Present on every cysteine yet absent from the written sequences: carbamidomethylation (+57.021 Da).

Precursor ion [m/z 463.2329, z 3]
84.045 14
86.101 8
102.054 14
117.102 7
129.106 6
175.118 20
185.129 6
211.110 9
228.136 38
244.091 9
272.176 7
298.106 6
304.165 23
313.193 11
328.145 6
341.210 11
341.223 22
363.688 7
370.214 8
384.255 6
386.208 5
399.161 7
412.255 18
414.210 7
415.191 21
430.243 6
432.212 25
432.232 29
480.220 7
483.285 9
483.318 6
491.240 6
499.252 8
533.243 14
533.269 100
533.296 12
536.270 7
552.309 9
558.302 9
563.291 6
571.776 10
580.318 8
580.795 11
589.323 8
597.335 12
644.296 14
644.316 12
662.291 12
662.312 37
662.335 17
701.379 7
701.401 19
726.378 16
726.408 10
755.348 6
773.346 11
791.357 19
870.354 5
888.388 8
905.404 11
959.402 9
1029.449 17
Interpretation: VQIAANEETQER (99%)
Molecular formula: C56H94N18O23 | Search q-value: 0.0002 | From protein: Nuclear autoantigenic sperm protein (NASP, P49321) | Protein's organism: Homo sapiens
Interpreted peaks: 84.045 imm. E-H2O, 102.054 imm. E, 175.118 y1, 185.129 internal IA, 211.110 b2-NH3, 228.136 b2, 244.091 internal NE, 304.165 y2, 341.223 b3, 412.255 b4, 414.210 y3-H2O, 415.191 y3-NH3, 432.212 y3, 483.285 b5, 533.269 y4, 571.776 y10-H2O 2+, 580.318 b6-NH3, 597.335 b6, 644.296 y5-H2O, 662.312 y5, 726.378 b7, 773.346 y6-H2O, 791.357 y6, 905.404 y7, 959.402 y8-NH3, 1029.449 y9-H2O

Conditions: Organism(s): Homo sapiens. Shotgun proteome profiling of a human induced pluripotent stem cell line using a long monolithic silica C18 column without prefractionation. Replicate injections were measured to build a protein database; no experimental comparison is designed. Tryptic peptides from 4 µg cell lysate, injected onto 2 m monolithic silica C18 capillary column (100 µm i.d.), 8 h gradient at 500 nL/min, TripleTOF 5600. Experimental condition: material: induced pluripotent stem cells; strain: 32R1-P32. Protein digestion was performed with trypsin. Mass spectrometer: TripleTOF 5600.